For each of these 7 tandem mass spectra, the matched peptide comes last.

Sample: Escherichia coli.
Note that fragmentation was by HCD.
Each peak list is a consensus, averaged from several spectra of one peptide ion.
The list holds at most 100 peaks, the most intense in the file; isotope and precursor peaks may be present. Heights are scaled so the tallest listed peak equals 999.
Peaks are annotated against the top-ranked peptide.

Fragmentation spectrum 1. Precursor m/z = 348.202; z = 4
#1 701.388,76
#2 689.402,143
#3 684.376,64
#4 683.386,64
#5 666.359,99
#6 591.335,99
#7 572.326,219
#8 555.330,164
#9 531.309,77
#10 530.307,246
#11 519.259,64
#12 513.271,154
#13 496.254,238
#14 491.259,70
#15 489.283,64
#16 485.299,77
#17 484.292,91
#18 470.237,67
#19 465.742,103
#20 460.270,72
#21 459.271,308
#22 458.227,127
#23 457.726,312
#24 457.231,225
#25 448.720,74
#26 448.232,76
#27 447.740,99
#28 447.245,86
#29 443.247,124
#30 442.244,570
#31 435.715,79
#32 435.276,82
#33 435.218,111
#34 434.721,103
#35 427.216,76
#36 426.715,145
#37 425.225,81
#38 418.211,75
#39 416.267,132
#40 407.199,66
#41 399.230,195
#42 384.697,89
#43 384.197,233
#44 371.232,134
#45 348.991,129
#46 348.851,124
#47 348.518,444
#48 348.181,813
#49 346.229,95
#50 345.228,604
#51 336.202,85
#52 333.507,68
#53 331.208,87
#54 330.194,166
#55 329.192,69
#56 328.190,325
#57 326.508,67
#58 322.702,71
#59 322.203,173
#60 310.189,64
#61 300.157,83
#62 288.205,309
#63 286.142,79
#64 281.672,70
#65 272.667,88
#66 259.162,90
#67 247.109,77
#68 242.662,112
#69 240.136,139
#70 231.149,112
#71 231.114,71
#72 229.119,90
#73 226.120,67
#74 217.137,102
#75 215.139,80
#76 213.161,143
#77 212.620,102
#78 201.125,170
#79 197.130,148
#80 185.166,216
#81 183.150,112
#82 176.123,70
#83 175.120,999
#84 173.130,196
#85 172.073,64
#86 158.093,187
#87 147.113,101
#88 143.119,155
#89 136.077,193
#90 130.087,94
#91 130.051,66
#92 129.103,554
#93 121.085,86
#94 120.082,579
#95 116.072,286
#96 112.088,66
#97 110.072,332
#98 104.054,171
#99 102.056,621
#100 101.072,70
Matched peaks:
| m/z | ion |
|---|---|
| 175.12 | y1 |
| 288.21 | y2 |
| 345.23 | y3 |
| 459.27 | y4 |
| 489.28 | b5 |
| 689.40 | b7 |
| 158.09 | y1-17 |
| 442.24 | y4-17 |
| 555.33 | y5-17 |
| 683.39 | y6-18 |
| 684.38 | y6-17 |
| 572.33 | b6-18 |
| 336.20 | b7-18^2 |
| 443.25 | internal-TVEL |
| 102.06 | imm(E) |
| 112.09 | imm(R-17) |
| 120.08 | imm(F) |
| 121.09 | imm(F) M+1 |
| 176.12 | y1 M+1 |
| 346.23 | y3 M+1 |
| 460.27 | y4 M+1 |
Assignment: VKGGFTVELNGIR 99%
Modifications: none

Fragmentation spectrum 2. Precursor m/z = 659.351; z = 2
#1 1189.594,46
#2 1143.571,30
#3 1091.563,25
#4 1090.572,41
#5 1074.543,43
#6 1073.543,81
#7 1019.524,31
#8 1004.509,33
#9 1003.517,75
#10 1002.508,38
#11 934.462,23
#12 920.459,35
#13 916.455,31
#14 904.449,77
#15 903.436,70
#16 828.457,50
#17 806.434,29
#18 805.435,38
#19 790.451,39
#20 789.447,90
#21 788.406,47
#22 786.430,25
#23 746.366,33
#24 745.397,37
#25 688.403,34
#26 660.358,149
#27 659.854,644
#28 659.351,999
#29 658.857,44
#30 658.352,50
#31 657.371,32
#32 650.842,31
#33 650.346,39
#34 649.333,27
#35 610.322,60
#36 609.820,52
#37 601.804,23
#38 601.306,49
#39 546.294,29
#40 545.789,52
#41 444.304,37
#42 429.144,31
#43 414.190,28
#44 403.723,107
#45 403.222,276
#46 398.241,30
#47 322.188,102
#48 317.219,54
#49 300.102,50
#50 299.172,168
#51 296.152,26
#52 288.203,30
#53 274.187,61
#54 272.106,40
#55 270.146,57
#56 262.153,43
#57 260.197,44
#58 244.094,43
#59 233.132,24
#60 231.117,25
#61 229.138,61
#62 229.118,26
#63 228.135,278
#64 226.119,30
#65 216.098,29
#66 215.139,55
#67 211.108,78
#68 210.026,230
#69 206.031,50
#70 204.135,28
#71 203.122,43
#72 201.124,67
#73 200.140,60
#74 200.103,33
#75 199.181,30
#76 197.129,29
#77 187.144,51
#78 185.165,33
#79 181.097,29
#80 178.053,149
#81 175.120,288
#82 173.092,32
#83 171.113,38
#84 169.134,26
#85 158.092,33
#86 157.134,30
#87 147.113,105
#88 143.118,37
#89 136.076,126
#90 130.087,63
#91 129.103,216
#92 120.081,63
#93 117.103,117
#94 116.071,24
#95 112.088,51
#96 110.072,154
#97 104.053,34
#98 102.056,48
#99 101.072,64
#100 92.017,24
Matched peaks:
| m/z | ion |
|---|---|
| 175.12 | y1 |
| 444.30 | y3 |
| 805.44 | y6 |
| 403.22 | y6^2 |
| 920.46 | y7 |
| 1019.52 | y8 |
| 1090.57 | y9 |
| 545.79 | y9^2 |
| 609.82 | y10^2 |
| 228.14 | b2 |
| 299.17 | b3 |
| 398.24 | b4 |
| 158.09 | y1-17 |
| 657.37 | y5-17 |
| 788.41 | y6-17 |
| 903.44 | y7-17 |
| 1002.51 | y8-17 |
| 1073.54 | y9-17 |
| 601.31 | y10-17^2 |
| 211.11 | b2-17 |
| 200.14 | a2 |
| 650.35 | prec-18^2 |
| 659.35 | prec^2 |
| 101.07 | imm(Q) |
| 102.06 | imm(E) |
| 104.05 | imm(M) |
| 112.09 | imm(R-17) |
| 229.14 | b2 M+1 |
| 403.72 | y6^2 M+1 |
| 546.29 | y9^2 M+1 |
| 601.80 | y10-17^2 M+1 |
| 610.32 | y10^2 M+1 |
| 650.84 | prec-18^2 M+1 |
| 659.85 | prec^2 M+1 |
| 660.36 | prec^2 M+2 |
| 806.43 | y6 M+1 |
| 904.45 | y7-17 M+1 |
| 1074.54 | y9-17 M+1 |
| 1091.56 | y9 M+1 |
Assignment: VQAVDMTELRR 99%
Modifications: none

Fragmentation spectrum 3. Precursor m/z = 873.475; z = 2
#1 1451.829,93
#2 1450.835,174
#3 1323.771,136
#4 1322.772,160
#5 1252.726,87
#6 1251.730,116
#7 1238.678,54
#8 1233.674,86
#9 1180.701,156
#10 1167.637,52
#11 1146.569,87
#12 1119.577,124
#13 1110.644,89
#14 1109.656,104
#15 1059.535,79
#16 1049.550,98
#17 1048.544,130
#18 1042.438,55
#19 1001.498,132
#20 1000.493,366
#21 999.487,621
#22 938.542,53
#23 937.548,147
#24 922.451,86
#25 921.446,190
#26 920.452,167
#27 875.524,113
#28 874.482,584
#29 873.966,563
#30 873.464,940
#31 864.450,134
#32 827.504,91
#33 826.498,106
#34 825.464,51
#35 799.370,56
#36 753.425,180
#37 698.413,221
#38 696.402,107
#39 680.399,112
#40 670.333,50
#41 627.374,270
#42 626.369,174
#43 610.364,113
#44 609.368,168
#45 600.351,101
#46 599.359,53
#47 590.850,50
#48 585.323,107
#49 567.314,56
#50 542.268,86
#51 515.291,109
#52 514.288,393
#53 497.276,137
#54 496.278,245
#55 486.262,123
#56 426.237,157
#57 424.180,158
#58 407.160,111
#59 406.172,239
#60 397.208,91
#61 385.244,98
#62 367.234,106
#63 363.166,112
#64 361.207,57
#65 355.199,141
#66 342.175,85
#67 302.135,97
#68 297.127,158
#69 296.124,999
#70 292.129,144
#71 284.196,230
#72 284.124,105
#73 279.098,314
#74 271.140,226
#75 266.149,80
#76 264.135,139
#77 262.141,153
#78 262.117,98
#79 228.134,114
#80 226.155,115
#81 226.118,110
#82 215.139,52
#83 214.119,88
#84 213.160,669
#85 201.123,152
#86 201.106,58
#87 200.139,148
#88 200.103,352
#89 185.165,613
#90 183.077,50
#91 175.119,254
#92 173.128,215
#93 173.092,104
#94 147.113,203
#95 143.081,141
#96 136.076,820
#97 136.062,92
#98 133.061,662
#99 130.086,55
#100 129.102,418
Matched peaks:
| m/z | ion |
|---|---|
| 133.06 | y1 |
| 296.12 | y2 |
| 424.18 | y3 |
| 920.45 | y9 |
| 1048.54 | y10 |
| 1119.58 | y11 |
| 213.16 | b2 |
| 284.20 | b3 |
| 385.24 | b4 |
| 514.29 | b5 |
| 627.37 | b6 |
| 698.41 | b7 |
| 826.50 | b8 |
| 1109.66 | b11 |
| 1180.70 | b12 |
| 590.85 | b12^2 |
| 1251.73 | b13 |
| 626.37 | b13^2 |
| 1322.77 | b14 |
| 1450.84 | b15 |
| 279.10 | y2-17 |
| 406.17 | y3-18 |
| 407.16 | y3-17 |
| 367.23 | b4-18 |
| 496.28 | b5-18 |
| 609.37 | b6-18 |
| 680.40 | b7-18 |
| 185.17 | a2 |
| 873.46 | prec^2 |
| 143.08 | internal-AA |
| 173.09 | internal-AT |
| 200.10 | internal-AQ |
| 200.14 | internal-AK |
| 214.12 | internal-AAA |
| 226.16 | internal-KP |
| 264.14 | internal-QY-28 |
| 271.14 | internal-AAQ |
| 284.12 | internal-ATE-18 |
| 292.13 | internal-QY |
| 302.14 | internal-ATE |
| 342.18 | internal-AAAQ |
| 355.20 | internal-PSVA |
| 363.17 | internal-AQY |
| 426.24 | internal-PSVAA |
| 497.28 | internal-PSVAAA |
| 136.08 | imm(Y) |
| 201.11 | internal-AQ M+1 |
| 297.13 | y2 M+1 |
| 515.29 | b5 M+1 |
| 610.36 | b6-18 M+1 |
| 827.50 | b8 M+1 |
| 873.97 | prec^2 M+1 |
| 874.48 | prec^2 M+2 |
| 921.45 | y9 M+1 |
| 922.45 | y9 M+2 |
| 1049.55 | y10 M+1 |
| 1110.64 | b11 M+1 |
| 1252.73 | b13 M+1 |
| 1323.77 | b14 M+1 |
| 1451.83 | b15 M+1 |
Assignment: VLATEIAKPSVAAAQYN 99%
Modifications: none

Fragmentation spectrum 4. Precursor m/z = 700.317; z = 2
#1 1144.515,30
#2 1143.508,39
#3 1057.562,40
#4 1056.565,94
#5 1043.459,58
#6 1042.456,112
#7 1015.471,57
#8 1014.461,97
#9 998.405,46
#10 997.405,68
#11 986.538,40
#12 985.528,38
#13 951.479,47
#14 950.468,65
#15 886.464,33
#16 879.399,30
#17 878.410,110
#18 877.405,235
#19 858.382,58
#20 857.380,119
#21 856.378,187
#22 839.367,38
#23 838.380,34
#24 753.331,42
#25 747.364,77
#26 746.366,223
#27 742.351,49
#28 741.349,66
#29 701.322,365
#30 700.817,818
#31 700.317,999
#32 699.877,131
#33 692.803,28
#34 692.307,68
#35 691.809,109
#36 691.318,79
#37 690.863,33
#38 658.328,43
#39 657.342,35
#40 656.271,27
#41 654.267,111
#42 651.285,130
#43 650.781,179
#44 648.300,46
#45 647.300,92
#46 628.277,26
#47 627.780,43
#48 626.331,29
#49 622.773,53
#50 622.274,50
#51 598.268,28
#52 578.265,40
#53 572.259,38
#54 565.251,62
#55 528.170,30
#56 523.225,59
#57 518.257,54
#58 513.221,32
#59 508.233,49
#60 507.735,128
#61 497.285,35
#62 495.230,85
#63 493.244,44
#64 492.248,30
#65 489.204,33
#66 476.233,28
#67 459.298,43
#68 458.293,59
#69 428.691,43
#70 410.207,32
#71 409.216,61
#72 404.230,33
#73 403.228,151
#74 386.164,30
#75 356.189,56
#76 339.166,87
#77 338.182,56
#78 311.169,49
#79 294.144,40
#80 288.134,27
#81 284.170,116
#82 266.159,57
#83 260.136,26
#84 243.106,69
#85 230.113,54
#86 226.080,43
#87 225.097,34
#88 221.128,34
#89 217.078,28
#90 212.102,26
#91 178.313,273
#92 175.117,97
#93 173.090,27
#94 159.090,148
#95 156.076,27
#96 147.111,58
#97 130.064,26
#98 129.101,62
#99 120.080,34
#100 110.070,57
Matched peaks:
| m/z | ion |
|---|---|
| 175.12 | y1 |
| 403.23 | y3 |
| 518.26 | y4 |
| 647.30 | y5 |
| 746.37 | y6 |
| 877.41 | y7 |
| 1014.46 | y8 |
| 507.74 | y8^2 |
| 565.25 | y9^2 |
| 622.27 | y10^2 |
| 650.78 | y11^2 |
| 386.16 | b4 |
| 523.23 | b5 |
| 654.27 | b6 |
| 753.33 | b7 |
| 997.41 | b9 |
| 129.10 | a2 |
| 495.23 | a5 |
| 691.32 | prec-18^2 |
| 691.81 | prec-17^2 |
| 700.32 | prec^2 |
| 110.07 | imm(H) |
| 404.23 | y3 M+1 |
| 508.23 | y8^2 M+1 |
| 622.77 | y10^2 M+1 |
| 648.30 | y5 M+1 |
| 651.29 | y11^2 M+1 |
| 692.31 | prec-17^2 M+1 |
| 692.80 | prec-17^2 M+2 |
| 700.82 | prec^2 M+1 |
| 701.32 | prec^2 M+2 |
| 747.36 | y6 M+1 |
| 878.41 | y7 M+1 |
| 879.40 | y7 M+2 |
| 998.41 | b9 M+1 |
| 1015.47 | y8 M+1 |
Assignment: VGNDHMVEDVER 99%
Modifications: none

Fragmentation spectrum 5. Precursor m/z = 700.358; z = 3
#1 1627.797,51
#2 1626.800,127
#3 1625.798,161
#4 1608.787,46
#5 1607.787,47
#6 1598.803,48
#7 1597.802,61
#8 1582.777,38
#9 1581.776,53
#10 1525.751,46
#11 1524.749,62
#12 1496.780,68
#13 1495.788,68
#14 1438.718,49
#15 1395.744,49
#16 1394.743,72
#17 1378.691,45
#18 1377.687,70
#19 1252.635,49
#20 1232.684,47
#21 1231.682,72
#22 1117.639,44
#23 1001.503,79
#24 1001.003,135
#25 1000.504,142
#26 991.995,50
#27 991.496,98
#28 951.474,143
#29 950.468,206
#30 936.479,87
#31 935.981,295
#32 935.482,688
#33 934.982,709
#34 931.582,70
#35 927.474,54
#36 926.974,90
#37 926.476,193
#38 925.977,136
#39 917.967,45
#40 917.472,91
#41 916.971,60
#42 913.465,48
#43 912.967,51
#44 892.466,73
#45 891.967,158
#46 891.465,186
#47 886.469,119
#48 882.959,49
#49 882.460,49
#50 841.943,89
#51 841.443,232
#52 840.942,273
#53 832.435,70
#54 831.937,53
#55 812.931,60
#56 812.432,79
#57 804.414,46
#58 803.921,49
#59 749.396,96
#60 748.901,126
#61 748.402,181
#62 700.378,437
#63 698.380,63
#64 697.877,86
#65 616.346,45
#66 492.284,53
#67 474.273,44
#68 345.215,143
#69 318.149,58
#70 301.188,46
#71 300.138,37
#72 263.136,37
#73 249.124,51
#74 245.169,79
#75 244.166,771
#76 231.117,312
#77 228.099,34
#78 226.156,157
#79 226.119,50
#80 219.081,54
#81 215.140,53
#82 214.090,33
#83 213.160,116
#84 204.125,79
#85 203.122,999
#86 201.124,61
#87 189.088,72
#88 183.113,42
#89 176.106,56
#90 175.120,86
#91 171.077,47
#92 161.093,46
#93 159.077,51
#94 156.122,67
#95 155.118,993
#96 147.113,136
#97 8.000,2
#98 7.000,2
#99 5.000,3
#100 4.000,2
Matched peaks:
| m/z | ion |
|---|---|
| 147.11 | y1 |
| 244.17 | y2 |
| 345.22 | y3 |
| 492.28 | y4 |
| 931.58 | y8 |
| 1117.64 | y10 |
| 1231.68 | y11 |
| 616.35 | y11^2 |
| 1394.74 | y12 |
| 697.88 | y12^2 |
| 1495.79 | y13 |
| 748.40 | y13^2 |
| 812.43 | y14^2 |
| 840.94 | y15^2 |
| 891.47 | y16^2 |
| 934.98 | y17^2 |
| 1000.50 | y18^2 |
| 231.12 | b2 |
| 318.15 | b3 |
| 1607.79 | b15 |
| 226.16 | y2-18 |
| 474.27 | y4-18 |
| 803.92 | y14-17^2 |
| 831.94 | y15-18^2 |
| 832.44 | y15-17^2 |
| 882.46 | y16-18^2 |
| 925.98 | y17-18^2 |
| 926.48 | y17-17^2 |
| 991.50 | y18-18^2 |
| 300.14 | b3-18 |
| 203.12 | a2 |
| 159.08 | internal-TG |
| 161.09 | internal-ST-28 |
| 171.08 | internal-ST-18 |
| 189.09 | internal-ST |
| 219.08 | internal-MS |
| 249.12 | internal-FT |
| 204.13 | a2 M+1 |
| 245.17 | y2 M+1 |
| 698.38 | y12^2 M+1 |
| 748.90 | y13^2 M+1 |
| 749.40 | y13^2 M+2 |
| 804.41 | y14-17^2 M+1 |
| 812.93 | y14^2 M+1 |
| 841.44 | y15^2 M+1 |
| 841.94 | y15^2 M+2 |
| 882.96 | y16-18^2 M+1 |
| 891.97 | y16^2 M+1 |
| 892.47 | y16^2 M+2 |
| 926.97 | y17-17^2 M+1 |
| 927.47 | y17-17^2 M+2 |
| 935.48 | y17^2 M+1 |
| 935.98 | y17^2 M+2 |
| 936.48 | y17^2 M+3 |
| 992.00 | y18-18^2 M+1 |
| 1001.00 | y18^2 M+1 |
| 1001.50 | y18^2 M+2 |
| 1232.68 | y11 M+1 |
| 1395.74 | y12 M+1 |
| 1496.78 | y13 M+1 |
| 1608.79 | b15 M+1 |
Assignment: VMSTGQTYNADRLGIFTPK 99%
Modifications: none

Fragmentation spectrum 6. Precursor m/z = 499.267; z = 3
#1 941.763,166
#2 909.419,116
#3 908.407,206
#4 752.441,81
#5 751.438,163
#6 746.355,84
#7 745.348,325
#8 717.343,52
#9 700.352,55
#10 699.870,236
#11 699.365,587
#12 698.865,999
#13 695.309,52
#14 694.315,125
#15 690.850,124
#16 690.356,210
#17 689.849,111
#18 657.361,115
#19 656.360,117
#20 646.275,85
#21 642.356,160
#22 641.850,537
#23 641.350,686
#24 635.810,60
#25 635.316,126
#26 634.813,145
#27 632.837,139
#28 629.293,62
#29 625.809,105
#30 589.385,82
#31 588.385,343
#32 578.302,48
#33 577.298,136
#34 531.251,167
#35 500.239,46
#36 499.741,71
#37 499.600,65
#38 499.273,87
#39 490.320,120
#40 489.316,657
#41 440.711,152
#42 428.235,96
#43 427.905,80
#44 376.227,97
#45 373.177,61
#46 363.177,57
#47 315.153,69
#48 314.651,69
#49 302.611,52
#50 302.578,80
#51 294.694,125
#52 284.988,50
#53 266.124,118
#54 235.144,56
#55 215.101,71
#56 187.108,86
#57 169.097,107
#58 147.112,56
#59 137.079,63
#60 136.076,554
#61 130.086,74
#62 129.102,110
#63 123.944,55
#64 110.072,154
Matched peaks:
| m/z | ion |
|---|---|
| 147.11 | y1 |
| 489.32 | y4 |
| 588.39 | y5 |
| 294.69 | y5^2 |
| 751.44 | y6 |
| 376.23 | y6^2 |
| 641.35 | y11^2 |
| 427.91 | y11^3 |
| 698.87 | y12^2 |
| 215.10 | b2 |
| 745.35 | b7 |
| 373.18 | b7^2 |
| 908.41 | b8 |
| 625.81 | b11^2 |
| 129.10 | y1-18 |
| 130.09 | y1-17 |
| 632.84 | y11-17^2 |
| 689.85 | y12-18^2 |
| 690.36 | y12-17^2 |
| 187.11 | a2 |
| 717.34 | a7 |
| 499.27 | prec^3 |
| 136.08 | imm(Y) |
| 137.08 | imm(Y) M+1 |
| 428.24 | y11^3 M+1 |
| 490.32 | y4 M+1 |
| 499.60 | prec^3 M+1 |
| 589.39 | y5 M+1 |
| 641.85 | y11^2 M+1 |
| 642.36 | y11^2 M+2 |
| 690.85 | y12-17^2 M+1 |
| 699.37 | y12^2 M+1 |
| 699.87 | y12^2 M+2 |
| 746.36 | b7 M+1 |
| 752.44 | y6 M+1 |
| 909.42 | b8 M+1 |
Assignment: VDTRSGEYVSRVK 99%
Modifications: none

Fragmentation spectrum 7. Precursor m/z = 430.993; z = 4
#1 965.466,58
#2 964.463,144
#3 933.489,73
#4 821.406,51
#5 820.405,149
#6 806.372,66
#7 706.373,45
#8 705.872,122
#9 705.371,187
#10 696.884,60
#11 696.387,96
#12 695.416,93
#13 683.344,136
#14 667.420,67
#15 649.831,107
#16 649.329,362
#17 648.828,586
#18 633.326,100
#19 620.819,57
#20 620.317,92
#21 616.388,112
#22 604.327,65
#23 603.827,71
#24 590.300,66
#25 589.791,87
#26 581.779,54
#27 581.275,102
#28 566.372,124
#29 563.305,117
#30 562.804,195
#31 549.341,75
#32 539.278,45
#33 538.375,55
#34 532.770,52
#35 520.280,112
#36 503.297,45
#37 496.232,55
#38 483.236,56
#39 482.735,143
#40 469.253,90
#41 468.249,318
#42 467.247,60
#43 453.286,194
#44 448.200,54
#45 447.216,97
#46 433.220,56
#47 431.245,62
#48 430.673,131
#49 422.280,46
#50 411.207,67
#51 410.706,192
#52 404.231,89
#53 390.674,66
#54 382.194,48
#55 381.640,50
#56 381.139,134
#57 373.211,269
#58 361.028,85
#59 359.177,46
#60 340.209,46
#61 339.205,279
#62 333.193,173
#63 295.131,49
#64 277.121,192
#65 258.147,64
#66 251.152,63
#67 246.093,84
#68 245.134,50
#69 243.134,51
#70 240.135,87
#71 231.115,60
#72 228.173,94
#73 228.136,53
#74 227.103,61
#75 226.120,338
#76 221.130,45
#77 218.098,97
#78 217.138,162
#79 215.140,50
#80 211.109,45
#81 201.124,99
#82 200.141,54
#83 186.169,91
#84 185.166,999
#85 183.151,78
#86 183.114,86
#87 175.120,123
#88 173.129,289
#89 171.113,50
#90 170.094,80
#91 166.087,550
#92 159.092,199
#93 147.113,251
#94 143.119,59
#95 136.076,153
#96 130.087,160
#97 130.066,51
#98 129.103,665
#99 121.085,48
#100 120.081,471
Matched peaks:
| m/z | ion |
|---|---|
| 147.11 | y1 |
| 333.19 | y2 |
| 404.23 | y3 |
| 562.80 | y10^2 |
| 620.32 | y11^2 |
| 648.83 | y12^2 |
| 705.37 | y13^2 |
| 129.10 | y1-18 |
| 130.09 | y1-17 |
| 185.17 | a2 |
| 159.09 | imm(W) |
| 186.17 | a2 M+1 |
| 563.31 | y10^2 M+1 |
| 620.82 | y11^2 M+1 |
| 649.33 | y12^2 M+1 |
| 649.83 | y12^2 M+2 |
| 705.87 | y13^2 M+1 |
| 706.37 | y13^2 M+2 |
Assignment: VLVIGN(deam)GGREHALAWK 99%
Modifications: deamidation on N6